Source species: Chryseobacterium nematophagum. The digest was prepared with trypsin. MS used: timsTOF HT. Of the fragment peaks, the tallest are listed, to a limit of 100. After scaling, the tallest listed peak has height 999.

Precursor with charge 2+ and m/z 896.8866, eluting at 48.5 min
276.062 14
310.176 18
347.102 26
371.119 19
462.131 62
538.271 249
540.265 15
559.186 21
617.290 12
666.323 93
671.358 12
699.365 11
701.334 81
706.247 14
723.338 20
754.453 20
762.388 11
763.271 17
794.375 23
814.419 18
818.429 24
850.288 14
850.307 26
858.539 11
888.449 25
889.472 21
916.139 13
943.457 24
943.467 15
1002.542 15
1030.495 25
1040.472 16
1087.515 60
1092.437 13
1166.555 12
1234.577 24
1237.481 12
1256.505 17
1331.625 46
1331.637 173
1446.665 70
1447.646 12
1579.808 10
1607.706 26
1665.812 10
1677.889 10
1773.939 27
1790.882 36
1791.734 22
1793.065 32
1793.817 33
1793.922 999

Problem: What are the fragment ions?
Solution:
| m/z | ion |
|---|---|
| 310.176 | y2 +YK |
| 538.271 | y4 +PM |
| 701.334 | y5 +Y |
| 814.419 | y6 +L |
| 943.457 | y7 +E |
| 1030.495 | y8 +S |
| 1087.515 | y9 +G |
| 1234.577 | y10 +F |
| 1331.637 | y11 +P |
| 666.323 | y11²⁺ |
| 1446.665 | y12 +D |
| 347.102 | b3 +DAC[Carbamidomethyl] |
| 462.131 | b4 +D |
| 559.186 | b5 +P |
| 706.247 | b6 +F |
| 763.271 | b7 +G |
| 850.307 | b8 +S |
| 1092.437 | b10 +EL |
| 1237.481 | b11-H2O |

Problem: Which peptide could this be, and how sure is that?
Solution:
* DAC[Carbamidomethyl]DPFGSELYPMYK | confident